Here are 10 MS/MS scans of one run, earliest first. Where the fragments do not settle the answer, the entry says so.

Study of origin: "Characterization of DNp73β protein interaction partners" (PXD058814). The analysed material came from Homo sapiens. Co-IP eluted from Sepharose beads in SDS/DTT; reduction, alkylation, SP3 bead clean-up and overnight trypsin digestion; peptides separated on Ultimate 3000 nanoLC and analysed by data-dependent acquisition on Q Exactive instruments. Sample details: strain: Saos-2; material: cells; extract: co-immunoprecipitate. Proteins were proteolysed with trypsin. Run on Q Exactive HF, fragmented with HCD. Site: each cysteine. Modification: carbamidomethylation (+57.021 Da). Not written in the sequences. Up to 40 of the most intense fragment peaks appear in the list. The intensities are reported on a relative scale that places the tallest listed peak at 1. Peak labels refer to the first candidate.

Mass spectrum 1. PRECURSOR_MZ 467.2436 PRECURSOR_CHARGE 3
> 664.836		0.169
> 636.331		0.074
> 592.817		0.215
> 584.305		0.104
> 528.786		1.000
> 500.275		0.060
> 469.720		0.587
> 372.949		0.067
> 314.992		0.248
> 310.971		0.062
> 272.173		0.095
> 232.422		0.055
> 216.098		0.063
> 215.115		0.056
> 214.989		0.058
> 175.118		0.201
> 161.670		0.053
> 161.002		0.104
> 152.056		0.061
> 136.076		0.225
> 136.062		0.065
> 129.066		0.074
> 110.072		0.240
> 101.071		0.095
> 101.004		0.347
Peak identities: nothing assigned
Top candidate: no confident match

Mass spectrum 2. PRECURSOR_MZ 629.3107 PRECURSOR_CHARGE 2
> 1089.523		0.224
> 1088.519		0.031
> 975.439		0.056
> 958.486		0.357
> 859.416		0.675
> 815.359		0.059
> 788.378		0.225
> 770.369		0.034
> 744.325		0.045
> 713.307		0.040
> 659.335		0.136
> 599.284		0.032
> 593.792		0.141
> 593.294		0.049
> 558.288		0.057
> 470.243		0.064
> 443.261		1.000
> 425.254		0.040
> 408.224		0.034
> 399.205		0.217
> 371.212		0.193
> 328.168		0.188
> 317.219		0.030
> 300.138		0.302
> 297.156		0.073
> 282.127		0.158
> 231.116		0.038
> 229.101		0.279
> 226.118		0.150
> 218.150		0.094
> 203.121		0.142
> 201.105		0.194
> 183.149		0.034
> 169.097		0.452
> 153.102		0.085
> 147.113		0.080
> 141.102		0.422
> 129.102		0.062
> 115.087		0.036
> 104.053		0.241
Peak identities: immonium M = 104.053, y1-H2O = 129.102, y1 = 147.113, a2 = 201.105, y2 = 218.150, b2 = 229.101, internal-PQA = 297.156, y4-H2O = 425.254, y4 = 443.261, b8 = 815.359
Top candidate: MPTPDATTPQAK
Confidence: 90%
Runners-up: none in contention

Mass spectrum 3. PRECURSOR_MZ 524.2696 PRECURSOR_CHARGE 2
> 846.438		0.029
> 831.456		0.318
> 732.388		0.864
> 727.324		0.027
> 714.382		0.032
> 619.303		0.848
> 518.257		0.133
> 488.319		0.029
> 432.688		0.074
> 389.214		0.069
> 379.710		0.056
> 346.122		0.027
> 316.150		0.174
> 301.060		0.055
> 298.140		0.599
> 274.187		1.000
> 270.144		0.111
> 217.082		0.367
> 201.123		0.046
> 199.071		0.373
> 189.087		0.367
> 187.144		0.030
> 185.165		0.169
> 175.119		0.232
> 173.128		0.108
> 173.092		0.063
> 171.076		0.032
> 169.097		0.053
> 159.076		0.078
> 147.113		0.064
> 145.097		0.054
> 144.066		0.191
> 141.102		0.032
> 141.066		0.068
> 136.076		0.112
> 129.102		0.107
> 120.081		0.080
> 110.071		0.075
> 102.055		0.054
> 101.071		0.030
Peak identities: immonium E = 102.055, y1 = 175.119, a2 = 189.087, b2-H2O = 199.071, b2 = 217.082, y2 = 274.187, y3 = 389.214, y4 = 518.257, y7 = 831.456
Top candidate: SESLLEDVR
Confidence: 75%
Runners-up: something else (25%)

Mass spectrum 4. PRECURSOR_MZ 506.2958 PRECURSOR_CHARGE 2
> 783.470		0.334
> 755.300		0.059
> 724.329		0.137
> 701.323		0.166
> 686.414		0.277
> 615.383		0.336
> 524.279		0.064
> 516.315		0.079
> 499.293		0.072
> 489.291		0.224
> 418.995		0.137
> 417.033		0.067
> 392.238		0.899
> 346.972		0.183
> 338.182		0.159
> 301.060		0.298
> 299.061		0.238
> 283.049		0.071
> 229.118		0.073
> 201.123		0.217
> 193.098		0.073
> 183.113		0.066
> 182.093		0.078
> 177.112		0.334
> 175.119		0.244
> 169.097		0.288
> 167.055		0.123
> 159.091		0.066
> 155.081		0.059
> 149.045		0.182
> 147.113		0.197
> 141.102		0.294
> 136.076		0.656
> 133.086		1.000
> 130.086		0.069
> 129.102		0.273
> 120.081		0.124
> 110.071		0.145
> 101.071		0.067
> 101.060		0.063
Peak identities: immonium Q = 101.071, y1-H2O = 129.102, y1-NH3 = 130.086, y1 = 147.113, a2 = 201.123, b2 = 229.118, y7^2 = 392.238, y4 = 516.315, internal-PAVQQ = 524.279, y5 = 615.383, y6 = 686.414, y7 = 783.470
Top candidate: LDPAVQQLK
Confidence: 95%
Runners-up: none in contention

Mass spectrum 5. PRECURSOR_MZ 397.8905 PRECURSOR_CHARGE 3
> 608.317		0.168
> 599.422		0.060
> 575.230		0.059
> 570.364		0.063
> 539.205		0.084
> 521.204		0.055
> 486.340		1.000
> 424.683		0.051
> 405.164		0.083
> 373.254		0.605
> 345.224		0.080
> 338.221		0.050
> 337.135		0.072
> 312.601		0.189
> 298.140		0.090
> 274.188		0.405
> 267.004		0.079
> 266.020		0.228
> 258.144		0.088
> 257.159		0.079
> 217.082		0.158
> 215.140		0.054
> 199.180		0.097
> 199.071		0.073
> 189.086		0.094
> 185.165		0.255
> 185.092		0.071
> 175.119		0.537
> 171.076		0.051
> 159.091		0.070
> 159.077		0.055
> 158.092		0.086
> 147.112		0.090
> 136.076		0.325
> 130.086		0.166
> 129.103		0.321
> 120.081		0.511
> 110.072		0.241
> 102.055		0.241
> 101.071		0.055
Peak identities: immonium E = 102.055, y1-NH3 = 158.092, b2-H2O = 171.076, y1 = 175.119, b2 = 189.086, internal-SE-H2O = 199.071, internal-TI = 215.140, internal-SE = 217.082, y2-NH3 = 257.159, y2 = 274.188, y3 = 373.254, b4 = 405.164, y4 = 486.340, b6-H2O = 575.230, y5 = 599.422
Top candidate: TSESSTILVVR
Confidence: 99%
Runners-up: none in contention

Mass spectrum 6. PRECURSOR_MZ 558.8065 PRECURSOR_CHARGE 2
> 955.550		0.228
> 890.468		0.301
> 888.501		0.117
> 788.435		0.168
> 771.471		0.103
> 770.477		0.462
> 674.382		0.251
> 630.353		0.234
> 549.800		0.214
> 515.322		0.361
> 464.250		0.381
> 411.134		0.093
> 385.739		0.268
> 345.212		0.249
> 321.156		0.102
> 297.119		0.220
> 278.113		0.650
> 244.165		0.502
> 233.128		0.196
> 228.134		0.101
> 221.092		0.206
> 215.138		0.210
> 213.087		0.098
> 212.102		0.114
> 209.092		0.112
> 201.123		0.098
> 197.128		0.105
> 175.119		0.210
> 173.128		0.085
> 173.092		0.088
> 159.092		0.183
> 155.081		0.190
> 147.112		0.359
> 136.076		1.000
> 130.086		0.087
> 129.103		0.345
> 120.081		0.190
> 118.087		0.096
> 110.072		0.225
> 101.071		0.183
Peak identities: a1 = 101.071, y1-H2O = 129.103, y1-NH3 = 130.086, y1 = 147.112, immonium W = 159.092, b2-H2O = 212.102, b2-NH3 = 213.087, y2 = 244.165, y3 = 345.212, y5 = 515.322, prec-H2O^2 = 549.800, y7 = 788.435
Top candidate: QTVSWAVTPK
Confidence: 90%
Runners-up: none in contention

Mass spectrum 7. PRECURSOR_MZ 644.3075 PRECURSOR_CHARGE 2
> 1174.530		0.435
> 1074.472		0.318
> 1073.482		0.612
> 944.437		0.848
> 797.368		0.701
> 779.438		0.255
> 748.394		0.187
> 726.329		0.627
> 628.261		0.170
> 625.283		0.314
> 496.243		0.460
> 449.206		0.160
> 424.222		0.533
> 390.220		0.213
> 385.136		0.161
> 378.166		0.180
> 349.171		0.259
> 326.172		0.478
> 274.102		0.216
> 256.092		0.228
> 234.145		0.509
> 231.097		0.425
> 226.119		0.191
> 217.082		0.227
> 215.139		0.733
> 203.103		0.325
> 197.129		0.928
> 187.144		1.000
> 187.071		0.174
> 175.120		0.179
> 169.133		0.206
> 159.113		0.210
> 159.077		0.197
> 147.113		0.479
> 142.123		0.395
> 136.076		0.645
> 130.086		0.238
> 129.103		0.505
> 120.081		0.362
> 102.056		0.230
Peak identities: immonium E = 102.056, immonium Y = 136.076, y1 = 175.120, a2 = 203.103, b2 = 231.097, b3-H2O = 326.172, y4 = 496.243, y8 = 944.437
Top candidate: TELMVSMGYTR
Confidence: 90%
Runners-up: none in contention

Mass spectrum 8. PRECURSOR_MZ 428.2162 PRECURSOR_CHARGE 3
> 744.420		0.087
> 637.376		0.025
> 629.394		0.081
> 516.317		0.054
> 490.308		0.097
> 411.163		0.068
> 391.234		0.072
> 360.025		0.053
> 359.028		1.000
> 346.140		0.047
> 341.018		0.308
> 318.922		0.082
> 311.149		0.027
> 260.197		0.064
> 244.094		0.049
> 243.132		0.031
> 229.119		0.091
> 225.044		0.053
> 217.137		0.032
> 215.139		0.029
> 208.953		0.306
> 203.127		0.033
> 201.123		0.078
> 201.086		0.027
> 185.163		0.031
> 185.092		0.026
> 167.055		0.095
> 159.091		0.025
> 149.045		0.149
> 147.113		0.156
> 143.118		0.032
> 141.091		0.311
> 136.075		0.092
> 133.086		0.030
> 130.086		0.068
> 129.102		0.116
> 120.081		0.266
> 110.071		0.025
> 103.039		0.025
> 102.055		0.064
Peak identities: immonium E = 102.055, immonium F = 120.081, y1-H2O = 129.102, y1-NH3 = 130.086, y1 = 147.113, b2-H2O = 185.092, y2 = 260.197, y3 = 391.234, y4 = 490.308, y5 = 637.376
Top candidate: TTAENEFVMLK
Confidence: 99%
Runners-up: none in contention

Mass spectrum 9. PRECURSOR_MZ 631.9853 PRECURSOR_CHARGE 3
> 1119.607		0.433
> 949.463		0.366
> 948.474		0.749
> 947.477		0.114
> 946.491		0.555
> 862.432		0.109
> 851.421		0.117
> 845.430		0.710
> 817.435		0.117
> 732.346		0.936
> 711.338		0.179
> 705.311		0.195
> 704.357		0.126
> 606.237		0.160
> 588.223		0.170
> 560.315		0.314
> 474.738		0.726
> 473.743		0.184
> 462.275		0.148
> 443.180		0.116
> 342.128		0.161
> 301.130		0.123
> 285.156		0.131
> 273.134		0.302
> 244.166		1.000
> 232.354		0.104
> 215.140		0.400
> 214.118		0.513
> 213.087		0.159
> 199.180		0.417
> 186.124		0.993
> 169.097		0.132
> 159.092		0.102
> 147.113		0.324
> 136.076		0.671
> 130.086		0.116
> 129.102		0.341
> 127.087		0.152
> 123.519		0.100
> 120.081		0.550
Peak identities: nothing assigned
Top candidate: no peptide assigned

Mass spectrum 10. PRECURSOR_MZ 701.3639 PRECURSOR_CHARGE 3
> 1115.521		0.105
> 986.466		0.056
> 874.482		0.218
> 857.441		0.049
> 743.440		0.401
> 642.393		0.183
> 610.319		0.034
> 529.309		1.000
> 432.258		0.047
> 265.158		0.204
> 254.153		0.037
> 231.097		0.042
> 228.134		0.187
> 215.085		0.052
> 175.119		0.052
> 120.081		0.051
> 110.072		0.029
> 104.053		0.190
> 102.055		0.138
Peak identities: immonium E = 102.055, immonium M = 104.053, y1 = 175.119, b2 = 228.134, internal-TE = 231.097, y5^2 = 265.158, y4 = 432.258, y5 = 529.309, b6-NH3 = 610.319, y6 = 642.393, y7 = 743.440, b8 = 857.441, y8 = 874.482, b10 = 1115.521
Top candidate: LNINTATEEELMTLPGVTR
Confidence: 99%
Runners-up: none in contention